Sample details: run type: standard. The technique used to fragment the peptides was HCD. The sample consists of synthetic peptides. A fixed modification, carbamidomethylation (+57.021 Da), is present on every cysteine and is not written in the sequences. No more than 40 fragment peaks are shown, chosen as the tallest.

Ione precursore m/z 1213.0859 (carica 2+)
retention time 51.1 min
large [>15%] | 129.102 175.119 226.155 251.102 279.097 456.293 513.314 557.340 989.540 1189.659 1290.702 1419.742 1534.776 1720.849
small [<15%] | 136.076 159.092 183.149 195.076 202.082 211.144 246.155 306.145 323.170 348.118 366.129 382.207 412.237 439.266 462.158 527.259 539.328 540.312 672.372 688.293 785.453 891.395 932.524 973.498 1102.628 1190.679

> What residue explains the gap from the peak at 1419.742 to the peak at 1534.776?
The gap equals 115.034 and corresponds to aspartate (D), which has a residue mass of 115.027.

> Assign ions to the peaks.
y5 = 557.340; int(PK) = 226.155; a2 = 251.102; y9 = 989.540; y4 = 456.293; y14 = 1534.776; y1 = 175.119; b2 = 279.097; y15 = 1720.849; y12 = 1290.702; y13 = 1419.742; y11 = 1189.659; y4-NH3 = 439.266; b3-H2O = 348.118; y10 = 1102.628; y6 = 672.372; int(PKW) = 412.237; int(PKWD) = 527.259; imm(Y) = 136.076; b3 = 366.129; y7 = 785.453; y8 = 932.524; b4-H2O = 462.158; imm(W) = 159.092; y5-NH3 = 540.312; y5-H2O = 539.328; int(PL-CO) = 183.149; y2 = 246.155; b7 = 891.395; y17++ = 973.498; int(SN) = 202.082; b6-NH3 = 688.293; int(PL) = 211.144

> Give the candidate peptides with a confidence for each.
DYSNPKWDETSLGFLDTPLAR (confidence 99%)

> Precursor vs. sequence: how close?
Calc. m/z 1213.0872, error -1.0 ppm.

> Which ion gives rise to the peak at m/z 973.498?
mz=973.498; ion=y17++; description=the last 17 residues (PKWDETSLGFLDTPLAR), charge 2+

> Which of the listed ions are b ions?
b2, b3 and b7.